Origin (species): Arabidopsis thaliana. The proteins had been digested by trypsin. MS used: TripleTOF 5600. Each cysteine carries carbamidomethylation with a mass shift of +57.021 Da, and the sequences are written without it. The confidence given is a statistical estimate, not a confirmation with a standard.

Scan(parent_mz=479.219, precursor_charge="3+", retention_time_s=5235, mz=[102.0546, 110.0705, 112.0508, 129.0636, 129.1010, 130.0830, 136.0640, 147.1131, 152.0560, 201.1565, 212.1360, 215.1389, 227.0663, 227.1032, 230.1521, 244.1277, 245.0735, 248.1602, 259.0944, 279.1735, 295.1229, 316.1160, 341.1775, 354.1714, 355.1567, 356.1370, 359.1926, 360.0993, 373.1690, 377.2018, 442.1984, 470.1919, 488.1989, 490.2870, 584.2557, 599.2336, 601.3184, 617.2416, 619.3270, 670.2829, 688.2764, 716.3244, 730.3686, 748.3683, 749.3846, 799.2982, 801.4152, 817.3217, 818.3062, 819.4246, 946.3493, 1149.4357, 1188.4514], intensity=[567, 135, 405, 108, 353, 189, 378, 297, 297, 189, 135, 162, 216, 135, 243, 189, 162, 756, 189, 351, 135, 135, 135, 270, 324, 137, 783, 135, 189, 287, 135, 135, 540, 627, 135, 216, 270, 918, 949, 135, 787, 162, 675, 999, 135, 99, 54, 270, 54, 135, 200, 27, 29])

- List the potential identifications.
  * KDEDEAEEIETK: high, 99%

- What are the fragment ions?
  y(6) at 748.3683 | y(5) at 619.3270 | b(5) at 617.2416 | b(6) at 688.2764 | y(3)-H2O at 359.1926 | y(2) at 248.1602 | y(6)-H2O at 730.3686 | y(4) at 490.2870 | immonium E at 102.0546 | b(4) at 488.1989 | y(1)-H2O at 129.1010 | b(3)-H2O at 355.1567 | y(1) at 147.1131 | y(3) at 377.2018 | y(5)-H2O at 601.3184 | b(7) at 817.3217 | y(2)-H2O at 230.1521 | b(5)-H2O at 599.2336 | b(8) at 946.3493 | b(2) at 244.1277 | b(3) at 373.1690 | int. EE at 259.0944 | b(2)-NH3 at 227.1032 | int. DEA at 316.1160 | b(4)-H2O at 470.1919 | b(7)-H2O at 799.2982

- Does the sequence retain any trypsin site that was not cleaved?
  Yes: after K1 (1 in all).

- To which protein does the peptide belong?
  Metacaspase-4 (AMC4, O64517), residues 199 to 210.

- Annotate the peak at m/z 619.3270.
  The ion observed at m/z 619.3270 is y(5). It represents the last 5 residues (EIETK), charge 1+.

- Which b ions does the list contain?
  b2, b3, b4, b5, b6, b7 and b8.